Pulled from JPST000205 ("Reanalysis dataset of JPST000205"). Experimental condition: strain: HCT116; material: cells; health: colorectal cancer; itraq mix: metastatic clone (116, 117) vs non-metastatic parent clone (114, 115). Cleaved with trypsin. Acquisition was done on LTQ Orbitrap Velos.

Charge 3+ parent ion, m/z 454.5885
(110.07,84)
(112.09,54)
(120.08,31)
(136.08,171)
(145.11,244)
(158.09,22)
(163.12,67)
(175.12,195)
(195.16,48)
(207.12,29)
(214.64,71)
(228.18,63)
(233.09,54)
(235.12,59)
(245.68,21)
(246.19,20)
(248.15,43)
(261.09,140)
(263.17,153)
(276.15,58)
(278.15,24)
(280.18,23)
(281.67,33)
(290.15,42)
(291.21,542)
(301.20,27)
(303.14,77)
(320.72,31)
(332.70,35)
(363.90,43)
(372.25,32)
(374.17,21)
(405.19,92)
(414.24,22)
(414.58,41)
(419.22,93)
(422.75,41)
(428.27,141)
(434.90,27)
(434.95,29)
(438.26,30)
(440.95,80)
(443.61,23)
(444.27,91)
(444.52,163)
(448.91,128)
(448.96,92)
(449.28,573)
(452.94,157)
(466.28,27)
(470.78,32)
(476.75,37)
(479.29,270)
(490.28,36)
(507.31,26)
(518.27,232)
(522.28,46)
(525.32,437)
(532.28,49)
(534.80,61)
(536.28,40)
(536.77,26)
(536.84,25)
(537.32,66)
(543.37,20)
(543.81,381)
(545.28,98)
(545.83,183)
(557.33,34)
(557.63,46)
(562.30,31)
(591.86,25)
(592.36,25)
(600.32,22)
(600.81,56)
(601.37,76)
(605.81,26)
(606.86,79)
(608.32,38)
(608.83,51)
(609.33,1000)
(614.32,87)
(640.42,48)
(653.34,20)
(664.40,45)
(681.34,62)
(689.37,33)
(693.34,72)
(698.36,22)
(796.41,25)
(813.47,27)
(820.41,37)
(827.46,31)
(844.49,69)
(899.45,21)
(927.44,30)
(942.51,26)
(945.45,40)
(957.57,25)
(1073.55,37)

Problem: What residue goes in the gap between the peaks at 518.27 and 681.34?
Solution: The interval measures 163.07 and matches tyrosine (Y), residue mass 163.06.

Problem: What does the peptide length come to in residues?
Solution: It has 8 residues.

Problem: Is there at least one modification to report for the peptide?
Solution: Yes (an iTRAQ 4-plex tag on the N-terminus and an iTRAQ 4-plex tag on K8).

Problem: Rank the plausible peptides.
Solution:
1) (+144.10)-MEIYRPHK(+144.10): 0.99

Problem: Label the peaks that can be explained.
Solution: 110.07 immonium H | 112.09 immonium R-17 | 136.08 immonium Y | 145.11 whole tag | 214.64 y2^2+ | 248.15 a1 | 263.17 y3^2+ | 276.15 b1 | 291.21 y1 | 332.70 y4-17^2+ | 405.19 b2 | 414.24 y5-17^2+ | 419.22 b5^2+ | 422.75 y5^2+ | 428.27 y2 | 470.78 y6-17^2+ | 479.29 y6^2+ | 490.28 a3 | 507.31 y3-18 | 518.27 b3 | 525.32 y3 | 534.80 y7-18^2+ | 536.28 b7^2+ | 536.77 b7^2+ 13C | 543.81 y7^2+ | 562.30 int EIYR | 653.34 a4 | 664.40 y4-17 | 681.34 b4 | 820.41 b5-17 | 827.46 y5-17 | 844.49 y5 | 957.57 y6

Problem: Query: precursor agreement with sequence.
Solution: We calculate m/z 454.5916, so the error is -6.8 ppm.

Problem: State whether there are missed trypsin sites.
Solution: There are none.

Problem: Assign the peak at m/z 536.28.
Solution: The peak at m/z 536.28 comes from b7^2+, that is, the first 7 residues (MEIYRPH), charge 2+.

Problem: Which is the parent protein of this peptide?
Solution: Histone deacetylase 1 (HDAC1, Q13547), residues 51 to 58 (shared; other genes: 1).